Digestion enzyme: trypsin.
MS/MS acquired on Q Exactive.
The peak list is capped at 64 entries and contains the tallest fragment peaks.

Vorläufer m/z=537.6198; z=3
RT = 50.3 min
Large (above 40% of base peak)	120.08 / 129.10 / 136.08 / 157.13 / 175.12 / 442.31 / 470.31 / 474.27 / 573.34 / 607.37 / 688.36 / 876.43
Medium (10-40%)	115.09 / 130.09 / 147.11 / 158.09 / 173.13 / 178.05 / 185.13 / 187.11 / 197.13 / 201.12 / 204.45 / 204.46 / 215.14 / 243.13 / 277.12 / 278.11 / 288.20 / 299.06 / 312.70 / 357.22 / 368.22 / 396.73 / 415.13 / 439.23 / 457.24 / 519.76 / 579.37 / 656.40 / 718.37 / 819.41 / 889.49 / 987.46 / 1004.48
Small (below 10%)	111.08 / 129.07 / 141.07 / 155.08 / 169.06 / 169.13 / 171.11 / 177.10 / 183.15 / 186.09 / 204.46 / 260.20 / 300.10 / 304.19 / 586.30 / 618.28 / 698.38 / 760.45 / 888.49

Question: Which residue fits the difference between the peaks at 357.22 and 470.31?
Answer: The peaks are 113.09 apart, matching leucine or isoleucine (L/I) with residue mass 113.08.

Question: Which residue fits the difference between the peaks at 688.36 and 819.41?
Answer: The spacing comes out at 131.05. That corresponds to methionine (M), residue mass 131.04.

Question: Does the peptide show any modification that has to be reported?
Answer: No, there is none to report.

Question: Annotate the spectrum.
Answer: b(4) (470.31) | y(8) (876.43) | b(5) (607.37) | y(1) (175.12) | y(5) (573.34) | a(4) (442.31) | y(4) (474.27) | y(6) (688.36) | a(5) (579.37) | y(9)-17 (987.46) | y(7) (819.41) | y(9) (1004.48) | internal-LE-28 (215.14) | y(1)-17 (158.09) | internal-LE (243.13) | b(6)^2+ (368.22) | b(3) (357.22) | b(7)^2+ (396.73) | internal-LS (201.12) | internal-LS-28 (173.13) | y(4)-17 (457.24) | b(9)^2+ (519.76) | internal-GL (171.11) | b(5)^2+ (304.19) | internal-QG (186.09)

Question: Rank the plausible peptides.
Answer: {"RLSIHQGMDVGLER": "secure, 99%"}

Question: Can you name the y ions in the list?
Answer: y1, y4, y5, y6, y7, y8 and y9.

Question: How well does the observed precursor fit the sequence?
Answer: Since the calculated m/z is 537.6192, the error works out to +1.1 ppm.

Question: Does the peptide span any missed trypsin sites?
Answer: 1, located after R1.